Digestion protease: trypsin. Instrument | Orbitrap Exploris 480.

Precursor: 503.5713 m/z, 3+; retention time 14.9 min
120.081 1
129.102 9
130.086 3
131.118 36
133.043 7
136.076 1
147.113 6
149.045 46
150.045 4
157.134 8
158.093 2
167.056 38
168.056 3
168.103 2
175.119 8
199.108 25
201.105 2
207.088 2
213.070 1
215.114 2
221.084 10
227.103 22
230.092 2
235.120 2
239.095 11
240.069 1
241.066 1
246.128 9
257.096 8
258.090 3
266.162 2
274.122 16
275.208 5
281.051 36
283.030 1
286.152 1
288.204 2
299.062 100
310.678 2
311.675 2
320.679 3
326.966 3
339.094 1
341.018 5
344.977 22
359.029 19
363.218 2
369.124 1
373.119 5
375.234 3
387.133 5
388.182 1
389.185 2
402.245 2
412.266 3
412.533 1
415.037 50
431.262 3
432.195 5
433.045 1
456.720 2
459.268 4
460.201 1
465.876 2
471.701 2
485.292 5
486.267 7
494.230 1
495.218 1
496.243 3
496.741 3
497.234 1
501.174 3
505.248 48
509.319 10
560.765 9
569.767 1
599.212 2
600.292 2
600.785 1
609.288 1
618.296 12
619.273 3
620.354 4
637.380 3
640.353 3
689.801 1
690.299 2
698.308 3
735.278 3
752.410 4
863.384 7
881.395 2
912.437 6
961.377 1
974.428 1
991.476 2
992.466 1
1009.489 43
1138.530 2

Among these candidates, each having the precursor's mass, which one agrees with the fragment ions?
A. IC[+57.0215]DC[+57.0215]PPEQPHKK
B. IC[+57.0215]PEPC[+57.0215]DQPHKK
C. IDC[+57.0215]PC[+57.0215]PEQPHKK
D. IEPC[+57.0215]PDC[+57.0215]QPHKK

The answer is B.

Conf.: secure, 99%
Explained peaks: 129.102 y1-H2O | 130.086 y1-NH3 | 133.043 immonium C(cam) | 147.113 y1 | 246.128 a2 | 274.122 b2 | 275.208 y2 | 310.678 y5-NH3++ | 369.124 internal-C[+57.0215]PE-H2O | 373.119 internal-PC[+57.0215]D | 387.133 internal-C[+57.0215]PE | 412.266 y3 | 412.533 y10+++ | 456.720 y7++ | 465.876 y11+++ | 496.243 y8-H2O++ | 496.741 y8-H2O++ isotope | 501.174 internal-PC[+57.0215]DQ | 505.248 y8++ | 509.319 y4 | 560.765 y9-H2O++ | 569.767 y9++ | 599.212 internal-PEPC[+57.0215]D | 609.288 y10-H2O++ | 618.296 y10++ | 620.354 y5-NH3 | 637.380 y5 | 689.801 y11-NH3++ | 690.299 y11-NH3++ isotope | 698.308 y11++ | 752.410 y6 | 912.437 y7 | 991.476 y8-H2O | 992.466 y8-NH3 | 1009.489 y8 | 1138.530 y9